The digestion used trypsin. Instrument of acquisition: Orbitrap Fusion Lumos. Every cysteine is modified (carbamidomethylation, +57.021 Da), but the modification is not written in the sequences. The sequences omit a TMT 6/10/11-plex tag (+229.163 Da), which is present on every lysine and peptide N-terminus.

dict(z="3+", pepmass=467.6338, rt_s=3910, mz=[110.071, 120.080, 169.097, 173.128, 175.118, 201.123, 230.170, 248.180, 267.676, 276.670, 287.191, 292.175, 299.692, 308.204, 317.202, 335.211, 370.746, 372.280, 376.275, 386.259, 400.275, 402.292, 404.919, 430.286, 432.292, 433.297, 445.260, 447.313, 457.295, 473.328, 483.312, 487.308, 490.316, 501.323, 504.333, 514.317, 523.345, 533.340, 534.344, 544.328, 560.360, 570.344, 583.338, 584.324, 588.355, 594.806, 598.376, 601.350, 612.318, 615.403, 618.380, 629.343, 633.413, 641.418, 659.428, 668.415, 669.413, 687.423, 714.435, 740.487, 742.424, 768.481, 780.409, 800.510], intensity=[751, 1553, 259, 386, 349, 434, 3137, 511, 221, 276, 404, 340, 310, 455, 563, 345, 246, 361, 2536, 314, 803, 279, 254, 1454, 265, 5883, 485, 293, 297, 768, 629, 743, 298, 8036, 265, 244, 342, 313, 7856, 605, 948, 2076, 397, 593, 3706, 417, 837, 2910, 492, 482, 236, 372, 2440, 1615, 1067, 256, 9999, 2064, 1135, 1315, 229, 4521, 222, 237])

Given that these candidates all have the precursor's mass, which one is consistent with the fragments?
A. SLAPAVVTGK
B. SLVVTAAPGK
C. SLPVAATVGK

Answer: A
Matched b and y ion counts: 11 for A, 5 for B and 6 for C.

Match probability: 0.99
Explained peaks:
669.413	b5
501.323	b3
534.344	y3
433.297	y2
768.481	b6
230.170	cleaved tag
376.275	y1
633.413	y4
641.418	a5
430.286	b2
740.487	a6
598.376	b4
473.328	a3
483.312	b3-18
317.202	b1
615.403	y4-18
308.204	y4-18^2+
201.123	internal VT
173.128	internal VT-28
402.292	a2
169.097	internal AP
267.676	y3^2+